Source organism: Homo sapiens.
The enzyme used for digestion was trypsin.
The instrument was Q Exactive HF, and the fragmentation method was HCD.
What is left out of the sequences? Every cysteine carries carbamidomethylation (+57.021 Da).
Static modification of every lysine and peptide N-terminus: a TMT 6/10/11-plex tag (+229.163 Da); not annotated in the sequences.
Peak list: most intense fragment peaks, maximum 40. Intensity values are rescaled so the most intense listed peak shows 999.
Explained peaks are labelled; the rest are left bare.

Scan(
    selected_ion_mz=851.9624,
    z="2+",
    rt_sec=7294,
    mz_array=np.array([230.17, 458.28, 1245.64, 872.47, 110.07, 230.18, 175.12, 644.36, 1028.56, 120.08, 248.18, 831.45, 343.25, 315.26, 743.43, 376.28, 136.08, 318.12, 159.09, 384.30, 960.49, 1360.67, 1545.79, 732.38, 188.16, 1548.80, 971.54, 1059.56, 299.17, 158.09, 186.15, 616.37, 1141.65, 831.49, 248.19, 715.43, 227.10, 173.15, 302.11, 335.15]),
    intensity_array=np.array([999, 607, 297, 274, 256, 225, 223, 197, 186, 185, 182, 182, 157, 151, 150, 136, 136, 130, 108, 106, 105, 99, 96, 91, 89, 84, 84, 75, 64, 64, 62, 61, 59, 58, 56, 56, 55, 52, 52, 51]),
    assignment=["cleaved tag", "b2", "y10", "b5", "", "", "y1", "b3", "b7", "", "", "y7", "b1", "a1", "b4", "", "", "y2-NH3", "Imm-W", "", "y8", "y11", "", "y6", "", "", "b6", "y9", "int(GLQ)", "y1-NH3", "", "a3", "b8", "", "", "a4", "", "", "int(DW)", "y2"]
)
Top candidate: LDWVEVGLQVCR
Confidence: 99%
Formula: C73[13C]4H124N19[15N]O21S | Theoretical neutral mass: 1701.9075 Da | Mass error: +1.6 ppm | Share of listed intensity explained: 72% | Backbone bonds with an ion: 10 of 11 | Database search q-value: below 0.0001 | Protein's organism: Homo sapiens | Observed mass: 1701.910 Da | Order not fixed by the main ion series: Q9-V10